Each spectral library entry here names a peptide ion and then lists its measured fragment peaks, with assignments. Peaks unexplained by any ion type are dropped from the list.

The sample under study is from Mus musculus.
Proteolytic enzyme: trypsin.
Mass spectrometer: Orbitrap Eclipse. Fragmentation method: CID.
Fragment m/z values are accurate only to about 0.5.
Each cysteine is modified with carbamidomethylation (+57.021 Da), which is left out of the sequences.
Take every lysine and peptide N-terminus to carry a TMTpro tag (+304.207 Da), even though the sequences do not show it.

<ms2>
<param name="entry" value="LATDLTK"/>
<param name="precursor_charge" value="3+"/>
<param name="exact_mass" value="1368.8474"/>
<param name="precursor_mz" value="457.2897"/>
<moz>276.7 324.3 333.3 344.2 353.2 381.9 409.8 418.4 451.4 489.4 552.5 590.7 647.4 705.4 706.4 818.5 819.6</moz>
<abundance>11 10 3 3 2 7 32 3 100 5 28 6 2 30 4 9 2</abundance>
<ion>"y2++" "y3-H2O++" "y3++" "b4-H2O++" "b4++" "y4-H2O++" "b5++" "b1" "y1" "b2" "y2" "b3" "y3-H2O" "b4" "b4 isotope" "b5" "b5 isotope"</ion>
</ms2>
Estimated probability: 99%